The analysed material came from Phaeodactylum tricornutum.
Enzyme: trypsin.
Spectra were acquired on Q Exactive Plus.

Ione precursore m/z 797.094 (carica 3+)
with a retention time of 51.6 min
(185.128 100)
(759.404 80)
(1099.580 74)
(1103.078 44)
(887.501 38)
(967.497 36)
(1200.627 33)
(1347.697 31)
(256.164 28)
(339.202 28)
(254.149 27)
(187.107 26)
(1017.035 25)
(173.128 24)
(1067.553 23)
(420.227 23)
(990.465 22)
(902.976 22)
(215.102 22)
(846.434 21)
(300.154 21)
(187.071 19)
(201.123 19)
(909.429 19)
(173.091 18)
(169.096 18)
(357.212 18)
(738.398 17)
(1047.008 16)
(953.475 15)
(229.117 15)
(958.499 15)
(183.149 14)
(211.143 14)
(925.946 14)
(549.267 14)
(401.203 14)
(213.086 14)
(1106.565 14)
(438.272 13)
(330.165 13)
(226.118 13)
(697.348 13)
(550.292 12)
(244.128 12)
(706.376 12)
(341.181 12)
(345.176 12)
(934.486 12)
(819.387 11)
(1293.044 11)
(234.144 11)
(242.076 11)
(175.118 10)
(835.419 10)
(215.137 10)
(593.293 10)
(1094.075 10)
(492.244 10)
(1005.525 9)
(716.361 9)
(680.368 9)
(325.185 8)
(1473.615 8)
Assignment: AIATVELTDKFTPDKPLEC[Carbamidomethyl]LK - 99%
Modified residues: carbamidomethylation on C19; Intensity explained: 69%; Bond coverage: 14 of 20; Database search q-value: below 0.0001; Protein's organism: Phaeodactylum tricornutum; Measured neutral mass: 2388.260 Da; Residues the ladder does not order: A1-I2, T8-D9, P13-D14, P16-L17, C19-K21
Interpreted peaks:
  185.128 b2
  759.404 y6
  1099.580 y9
  1103.078 y19++
  887.501 y7
  967.497 y16++
  1200.627 y10
  1347.697 y11
  256.164 b3
  339.202 b4-H2O
  1017.035 y17++
  173.128 internal TV-CO
  1067.553 y18++
  420.227 y3
  902.976 y15++
  846.434 y14++
  201.123 internal TV
  173.091 internal AT
  357.212 b4
  738.398 y12++
  229.117 internal VE
  958.499 y16-H2O++
  183.149 internal PL-CO
  211.143 internal PL
  549.267 y4
  401.203 internal ATVE
  213.086 internal PD
  438.272 b5-H2O
  330.165 internal TVE
  550.292 y9++
  244.128 internal DK
  341.181 internal PDK
  345.176 internal TDK
  215.137 internal LT
  1094.075 y19-H2O++
  492.244 internal TDKF